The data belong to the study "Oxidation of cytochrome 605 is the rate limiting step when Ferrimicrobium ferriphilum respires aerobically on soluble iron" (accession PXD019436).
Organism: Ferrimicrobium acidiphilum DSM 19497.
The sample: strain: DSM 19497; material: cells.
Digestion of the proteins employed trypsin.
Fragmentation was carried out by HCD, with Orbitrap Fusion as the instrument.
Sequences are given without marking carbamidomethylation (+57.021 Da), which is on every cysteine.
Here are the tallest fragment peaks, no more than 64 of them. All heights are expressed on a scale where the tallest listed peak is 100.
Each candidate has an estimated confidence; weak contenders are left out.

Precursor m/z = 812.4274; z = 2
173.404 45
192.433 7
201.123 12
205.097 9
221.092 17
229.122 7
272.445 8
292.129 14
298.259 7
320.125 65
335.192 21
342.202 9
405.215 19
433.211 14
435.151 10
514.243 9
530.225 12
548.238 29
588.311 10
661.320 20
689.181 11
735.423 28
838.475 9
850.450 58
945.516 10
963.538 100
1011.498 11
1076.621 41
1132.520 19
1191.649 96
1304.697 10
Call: FGDIN[Deamidated]ILDSSLLTSK
Posterior probability: 99%
Monoisotopic mass: 1622.8403 Da | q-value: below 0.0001 | Organism: Ferrimicrobium acidiphilum | Neutral mass: 1622.840 Da
Peak labels: 963.538 (y9), 1191.649 (y11), 320.125 (b3), 850.450 (y8), 1076.621 (y10), 548.238 (b5), 735.423 (y7), 335.192 (y3), 661.320 (b6), 405.215 (a4), 433.211 (b4), 292.129 (a3), 201.123 (int. SL), 530.225 (b5-H2O), 945.516 (y9-H2O), 342.202 (int. IN[Deamidated]I), 205.097 (b2)